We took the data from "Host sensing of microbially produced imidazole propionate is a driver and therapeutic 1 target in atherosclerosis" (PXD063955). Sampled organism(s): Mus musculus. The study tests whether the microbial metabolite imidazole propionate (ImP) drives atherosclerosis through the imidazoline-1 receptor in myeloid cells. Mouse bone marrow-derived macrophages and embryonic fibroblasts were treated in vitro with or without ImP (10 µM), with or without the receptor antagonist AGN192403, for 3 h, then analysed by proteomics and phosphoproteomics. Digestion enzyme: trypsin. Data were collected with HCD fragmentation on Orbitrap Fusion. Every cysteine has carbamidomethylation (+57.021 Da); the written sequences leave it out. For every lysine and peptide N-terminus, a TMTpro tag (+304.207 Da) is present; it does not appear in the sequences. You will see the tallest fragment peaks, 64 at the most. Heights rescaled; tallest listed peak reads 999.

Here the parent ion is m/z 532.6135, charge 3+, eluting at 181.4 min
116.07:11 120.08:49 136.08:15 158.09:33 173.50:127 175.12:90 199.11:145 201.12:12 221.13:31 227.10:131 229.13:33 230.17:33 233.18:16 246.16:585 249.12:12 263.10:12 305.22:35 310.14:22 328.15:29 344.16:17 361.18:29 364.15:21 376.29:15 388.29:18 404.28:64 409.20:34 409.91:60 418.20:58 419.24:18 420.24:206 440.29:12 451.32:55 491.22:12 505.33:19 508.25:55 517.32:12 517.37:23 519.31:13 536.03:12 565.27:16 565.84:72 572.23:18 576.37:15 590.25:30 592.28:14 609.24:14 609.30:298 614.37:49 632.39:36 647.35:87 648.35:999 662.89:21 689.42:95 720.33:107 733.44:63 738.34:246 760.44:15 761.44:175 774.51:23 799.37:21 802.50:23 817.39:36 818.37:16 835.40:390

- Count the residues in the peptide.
  11 residues.

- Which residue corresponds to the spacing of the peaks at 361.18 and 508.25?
  The two peaks differ by 147.07; this matches phenylalanine (F), residue mass 147.07.

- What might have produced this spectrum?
  DIDLPETFDAR (prob. 0.99)

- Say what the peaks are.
  175.12 -> y1 | 246.16 -> y2 | 361.18 -> y3 | 508.25 -> y4 | 609.30 -> y5 | 738.34 -> y6 | 835.40 -> y7 | 418.20 -> y7(2+) | 420.24 -> b1 | 648.35 -> b3 | 761.44 -> b4 | 158.09 -> y1-17 | 229.13 -> y2-17 | 344.16 -> y3-17 | 491.22 -> y4-17 | 592.28 -> y5-17 | 720.33 -> y6-18 | 817.39 -> y7-18 | 818.37 -> y7-17 | 409.20 -> y7-18(2+) | 505.33 -> a2 | 733.44 -> a4 | 199.11 -> internal PE-28 | 221.13 -> internal TF-28 | 227.10 -> internal PE | 249.12 -> internal TF | 263.10 -> internal FD | 310.14 -> internal PET-18 | 328.15 -> internal PET | 364.15 -> internal TFD | 590.25 -> internal PETFD | 120.08 -> imm F | 305.22 -> tag ion

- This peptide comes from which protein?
  Cathepsin B (Ctsb, P10605), residues 77 to 87.